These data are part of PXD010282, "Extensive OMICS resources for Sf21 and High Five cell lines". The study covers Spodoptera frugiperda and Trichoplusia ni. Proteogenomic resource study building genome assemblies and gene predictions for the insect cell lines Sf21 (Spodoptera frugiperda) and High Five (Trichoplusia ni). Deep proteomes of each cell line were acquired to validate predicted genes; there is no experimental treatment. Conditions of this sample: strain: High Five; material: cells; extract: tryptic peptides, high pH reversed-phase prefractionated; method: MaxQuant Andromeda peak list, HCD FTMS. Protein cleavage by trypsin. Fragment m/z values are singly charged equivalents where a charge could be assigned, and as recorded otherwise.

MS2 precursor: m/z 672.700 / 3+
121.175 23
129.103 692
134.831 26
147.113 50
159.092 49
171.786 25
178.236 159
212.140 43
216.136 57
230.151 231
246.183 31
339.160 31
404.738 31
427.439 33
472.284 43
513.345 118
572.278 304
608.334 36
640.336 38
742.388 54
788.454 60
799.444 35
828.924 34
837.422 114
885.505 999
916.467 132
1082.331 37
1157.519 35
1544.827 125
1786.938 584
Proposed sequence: TKLETDLDSKPSSTPVAVK
Estimated confidence: 99%
Modified residues: none; Elemental formula: C87H150N22O32; Bonds covered: 10 of 18; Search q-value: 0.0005; Protein match: Protein tramtrack, beta isoform-like isoform X9 (LOC113508048, A0A7E5X0X9); Specificity: one end was not made by the enzyme; Order not shown by the fragments: T1-K2, T5-L7, S9-K10, S12-T14, P15-A17
Fragment matches: y9 (885.505), y1-H2O (129.103), y17 (1786.938), b2 (230.151), b8 (916.467), y15 (1544.827), y5 (513.345), y16 2+ (837.422), y8 (788.454), SK internal (216.136), y1 (147.113), b4 (472.284), b2-H2O (212.140), y12 2+ (608.334), y16-NH3 2+ (828.924), y2 (246.183)